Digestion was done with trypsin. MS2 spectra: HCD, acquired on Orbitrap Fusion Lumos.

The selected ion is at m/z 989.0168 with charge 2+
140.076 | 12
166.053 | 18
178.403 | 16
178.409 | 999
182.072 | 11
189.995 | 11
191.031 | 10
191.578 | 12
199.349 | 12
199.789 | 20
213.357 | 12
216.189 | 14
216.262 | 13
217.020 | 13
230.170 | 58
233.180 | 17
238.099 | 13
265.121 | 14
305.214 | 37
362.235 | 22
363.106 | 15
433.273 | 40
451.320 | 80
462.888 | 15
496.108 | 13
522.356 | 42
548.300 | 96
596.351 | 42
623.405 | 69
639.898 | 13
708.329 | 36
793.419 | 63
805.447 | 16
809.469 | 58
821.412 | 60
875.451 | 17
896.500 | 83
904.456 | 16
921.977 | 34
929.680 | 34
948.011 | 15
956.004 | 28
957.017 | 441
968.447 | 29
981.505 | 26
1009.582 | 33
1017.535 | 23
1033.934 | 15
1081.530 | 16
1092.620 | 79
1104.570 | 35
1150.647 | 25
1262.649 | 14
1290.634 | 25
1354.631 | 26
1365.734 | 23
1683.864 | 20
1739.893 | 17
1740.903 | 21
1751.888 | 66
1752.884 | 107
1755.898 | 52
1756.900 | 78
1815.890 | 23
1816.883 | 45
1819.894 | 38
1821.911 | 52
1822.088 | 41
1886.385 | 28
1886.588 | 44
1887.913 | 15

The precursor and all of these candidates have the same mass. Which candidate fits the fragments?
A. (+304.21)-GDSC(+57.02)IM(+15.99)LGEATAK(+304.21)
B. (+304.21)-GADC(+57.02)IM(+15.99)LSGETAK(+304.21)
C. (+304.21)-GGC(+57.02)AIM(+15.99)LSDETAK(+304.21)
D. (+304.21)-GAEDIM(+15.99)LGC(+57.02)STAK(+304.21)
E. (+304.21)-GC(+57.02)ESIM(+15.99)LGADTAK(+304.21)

B
Looking at matched b and y ions, we get 5 for A, 14 for B, 5 for C, 6 for D and 6 for E.

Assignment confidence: 0.99
Peaks accounted for:
precursor-CH4SO++ 957.017
b3 548.300
y6 896.500
y1 451.320
y8-CH4SO 1092.620
y3 623.405
a5 793.419
b5 821.412
y5 809.469
y2 522.356
b2 433.273
whole tag 305.214
b4 708.329
b8-CH4SO 1104.570
y7 1009.582
b6 968.447
b10 1354.631
b10-CH4SO 1290.634
b7-CH4SO 1017.535
y10-CH4SO 1365.734
b1 362.235
b7 1081.530
b6-CH4SO 904.456